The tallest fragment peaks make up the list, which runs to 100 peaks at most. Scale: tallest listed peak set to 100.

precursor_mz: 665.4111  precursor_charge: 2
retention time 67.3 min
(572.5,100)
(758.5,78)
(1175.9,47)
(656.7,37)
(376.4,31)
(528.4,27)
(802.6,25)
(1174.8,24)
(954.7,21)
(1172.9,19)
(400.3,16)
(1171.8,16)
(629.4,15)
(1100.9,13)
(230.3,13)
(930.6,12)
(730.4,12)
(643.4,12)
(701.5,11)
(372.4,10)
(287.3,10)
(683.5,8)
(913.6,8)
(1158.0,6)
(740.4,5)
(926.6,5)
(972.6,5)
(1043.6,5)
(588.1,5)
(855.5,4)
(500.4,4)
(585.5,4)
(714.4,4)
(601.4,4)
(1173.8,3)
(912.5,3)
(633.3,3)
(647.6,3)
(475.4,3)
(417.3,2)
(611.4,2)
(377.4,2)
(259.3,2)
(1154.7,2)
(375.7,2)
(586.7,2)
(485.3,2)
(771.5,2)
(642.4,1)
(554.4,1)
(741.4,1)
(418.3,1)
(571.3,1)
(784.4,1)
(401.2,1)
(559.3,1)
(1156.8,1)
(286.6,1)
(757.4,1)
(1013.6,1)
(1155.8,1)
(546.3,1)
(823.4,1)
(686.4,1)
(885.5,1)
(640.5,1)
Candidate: [+229.1629]-GLQTEPVK[+229.1629]
Estimated probability: 0.99
Monoisotopic mass: 1328.8069 Da
Precursor error: +0.5 ppm
Measured neutral mass: 1328.808 Da
Residues the ladder does not order: none
Peak annotations:
572.5  y3
758.5  b5
656.7  parent-H2O++
376.4  y1
528.4  b3
802.6  y5
954.7  b7
400.3  b2
629.4  b4
930.6  y6
730.4  a5
701.5  y4
372.4  a2
287.3  b1
683.5  y4-H2O
913.6  y6-NH3
740.4  b5-H2O
926.6  a7
1043.6  y7
855.5  b6
500.4  a3
601.4  a4
475.4  y2
611.4  b4-H2O
377.4  y1 13C
401.2  b2 13C

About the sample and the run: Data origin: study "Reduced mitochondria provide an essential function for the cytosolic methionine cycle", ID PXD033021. Species: Paratrimastix pyriformis. Recorded for this sample: material: cells; tmt channels: differential centrifugation subcellular fractions (LOPIT). Proteins were subjected to digestion with trypsin. Fragment spectra were generated by CID and measured on Orbitrap Fusion. Fragment tolerance: 0.5 m/z.